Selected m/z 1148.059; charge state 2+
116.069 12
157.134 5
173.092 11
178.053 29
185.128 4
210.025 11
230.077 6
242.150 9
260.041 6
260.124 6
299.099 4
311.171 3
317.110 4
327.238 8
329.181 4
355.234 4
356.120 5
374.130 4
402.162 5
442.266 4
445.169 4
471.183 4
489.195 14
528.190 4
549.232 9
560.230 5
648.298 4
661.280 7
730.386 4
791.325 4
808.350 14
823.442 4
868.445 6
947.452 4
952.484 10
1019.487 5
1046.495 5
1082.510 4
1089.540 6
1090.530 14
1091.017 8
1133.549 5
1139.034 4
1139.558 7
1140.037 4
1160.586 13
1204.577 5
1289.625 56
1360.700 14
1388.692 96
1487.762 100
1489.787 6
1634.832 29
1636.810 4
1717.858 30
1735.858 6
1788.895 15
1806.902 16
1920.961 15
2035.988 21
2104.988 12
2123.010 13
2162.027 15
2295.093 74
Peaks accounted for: 116.069 y1 +P, 173.092 y2 +G, 260.124 y3 +S, 489.195 y5 +ND, 560.230 y6 +A, 661.280 y7 +T, 808.350 y8 +F, 185.128 b2 +AL, 242.150 b3 +G, 355.234 b4 +I, 442.266 b5 +S, 823.442 b8 +PFH, 952.484 b9 +E, 1089.540 b10 +H, 1160.586 b11 +A, 1289.625 b12 +E, 1388.692 b13 +V, 1487.762 b14 +V, 1634.832 b15 +F, 1735.858 b16 +T, 868.445 b16^2, 1806.902 b17 +A, 1920.961 b18 +N, 2035.988 b19 +D, 2123.010 b20 +S, 1090.530 b21^2 +G, 471.183 y5-H2O, 791.325 y8-NH3, 1717.858 b16-H2O, 1788.895 b17-H2O, 2104.988 b20-H2O, 2162.027 b21-H2O, 157.134 a2, 327.238 a4, 1360.700 a13, 2295.093 parent, 230.077 int(ND), 299.099 int(NDS-H2O), 317.110 int(NDS), 374.130 int(NDSG), 402.162 int(TAND)
Rank 1: ALGISPFHEHAEVVFTANDSGP, probability 99%
Modifications: none; Calculated mass: 2294.0968 Da; Matched intensity: 83%; Backbone bonds with an ion: 18 of 21; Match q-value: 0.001; From protein: Transthyretin (TTR, P02766); Measured neutral mass: 2294.103 Da

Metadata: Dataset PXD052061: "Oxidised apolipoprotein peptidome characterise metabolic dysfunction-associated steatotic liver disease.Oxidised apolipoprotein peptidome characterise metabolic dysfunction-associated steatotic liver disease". The sample was obtained from Homo sapiens. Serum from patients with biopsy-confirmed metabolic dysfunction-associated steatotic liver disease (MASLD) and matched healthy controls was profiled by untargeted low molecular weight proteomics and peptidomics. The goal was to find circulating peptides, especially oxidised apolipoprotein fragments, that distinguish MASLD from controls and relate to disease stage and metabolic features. Recorded for this sample: material: serum. Measurement was carried out with no protease digestion. The data come from Q Exactive.